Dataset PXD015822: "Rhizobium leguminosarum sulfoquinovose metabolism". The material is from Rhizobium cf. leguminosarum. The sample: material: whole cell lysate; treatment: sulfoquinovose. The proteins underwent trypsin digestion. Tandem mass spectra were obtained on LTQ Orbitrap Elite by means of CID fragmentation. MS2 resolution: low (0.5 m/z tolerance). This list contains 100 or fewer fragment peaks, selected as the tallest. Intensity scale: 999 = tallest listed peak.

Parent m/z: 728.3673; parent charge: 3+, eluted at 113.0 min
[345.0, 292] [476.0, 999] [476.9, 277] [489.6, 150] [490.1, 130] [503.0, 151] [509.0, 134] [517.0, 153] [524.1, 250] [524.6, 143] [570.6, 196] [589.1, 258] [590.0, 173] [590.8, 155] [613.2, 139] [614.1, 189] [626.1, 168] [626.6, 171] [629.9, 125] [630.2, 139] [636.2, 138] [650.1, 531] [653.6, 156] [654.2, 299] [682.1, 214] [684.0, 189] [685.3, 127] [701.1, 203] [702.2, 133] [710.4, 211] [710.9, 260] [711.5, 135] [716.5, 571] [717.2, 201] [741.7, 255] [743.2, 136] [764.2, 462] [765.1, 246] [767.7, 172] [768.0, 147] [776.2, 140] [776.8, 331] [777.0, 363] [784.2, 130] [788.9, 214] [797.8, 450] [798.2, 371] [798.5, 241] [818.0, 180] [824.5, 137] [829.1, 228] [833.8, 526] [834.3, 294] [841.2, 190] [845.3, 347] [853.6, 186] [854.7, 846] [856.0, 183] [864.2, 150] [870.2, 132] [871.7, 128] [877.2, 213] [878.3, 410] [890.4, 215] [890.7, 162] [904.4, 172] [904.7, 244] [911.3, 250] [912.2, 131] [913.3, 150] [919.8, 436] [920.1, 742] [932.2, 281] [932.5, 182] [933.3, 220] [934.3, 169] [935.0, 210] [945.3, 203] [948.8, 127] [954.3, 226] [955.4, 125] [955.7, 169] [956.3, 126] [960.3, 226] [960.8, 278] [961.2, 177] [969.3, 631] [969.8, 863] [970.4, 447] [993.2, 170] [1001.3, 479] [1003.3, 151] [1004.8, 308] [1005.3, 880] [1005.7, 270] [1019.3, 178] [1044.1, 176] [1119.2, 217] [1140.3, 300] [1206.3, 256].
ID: HDLIDAVLTSDADDLLMVAR
Chance of being right: 0.90
Elemental formula: C93H155N25O33S | Monoisotopic mass: 2182.0940 Da | Share of listed intensity explained: 29% | Cleavages seen: 10 of 19 | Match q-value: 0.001 | Precursor neutral mass: 2182.080 Da
Peak identities: y3 (345.0); y4 (476.0); y4 13C (476.9); b9 2+ (489.6); y5 (589.1); b12 2+ (626.1); y12 2+ (653.6); y13 2+ (710.4); b7 (764.2); b7 13C (765.1); b15 2+ (797.8); b16 2+ (854.7); b8 (877.2); b17 2+ (920.1); y8 (932.2); b18 2+ (969.8); y9 (1003.3); b19 2+ (1005.3)